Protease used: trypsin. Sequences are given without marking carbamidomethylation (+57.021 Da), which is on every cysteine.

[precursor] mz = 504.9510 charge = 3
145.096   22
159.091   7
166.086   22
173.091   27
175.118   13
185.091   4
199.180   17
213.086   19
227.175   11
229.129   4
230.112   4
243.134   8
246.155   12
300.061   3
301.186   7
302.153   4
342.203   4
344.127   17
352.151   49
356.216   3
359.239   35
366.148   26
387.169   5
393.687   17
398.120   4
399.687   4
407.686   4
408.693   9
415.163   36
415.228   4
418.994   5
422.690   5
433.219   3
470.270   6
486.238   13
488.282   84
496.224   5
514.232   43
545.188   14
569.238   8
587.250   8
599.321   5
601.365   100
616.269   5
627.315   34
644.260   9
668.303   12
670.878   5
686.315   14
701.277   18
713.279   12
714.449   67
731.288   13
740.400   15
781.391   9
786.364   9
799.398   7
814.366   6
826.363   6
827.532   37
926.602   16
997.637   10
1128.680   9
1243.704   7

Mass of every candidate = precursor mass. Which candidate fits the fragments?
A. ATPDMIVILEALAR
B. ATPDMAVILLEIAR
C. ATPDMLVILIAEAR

B. Matches among the b and y ions: 8 for A, 17 for B and 7 for C.

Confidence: strong
Identified fragments: y5 = 601.365, y4 = 488.282, y6 = 714.449, int(PDMAV) = 514.232, y7 = 827.532, int(PDMA) = 415.163, y3 = 359.239, int(PDMAVI) = 627.315, b2 = 173.091, a2 = 145.096, int(PD) = 213.086, int(PDM) = 344.127, int(IL-28) = 199.180, y8 = 926.602, b7 = 686.315, y1 = 175.118, y2 = 246.155, b7-18 = 668.303, int(IL) = 227.175, y9 = 997.637, y10 = 1128.680, b8-18 = 781.391, b6-18 = 569.238, int(LE) = 243.134, b6 = 587.250, y11 = 1243.704, b8 = 799.398, y5^2+ = 301.186, y4-18 = 470.270, y12^2+ = 670.878, y2-17 = 229.129, int(PD-28) = 185.091, int(MAV) = 302.153, int(LLE) = 356.216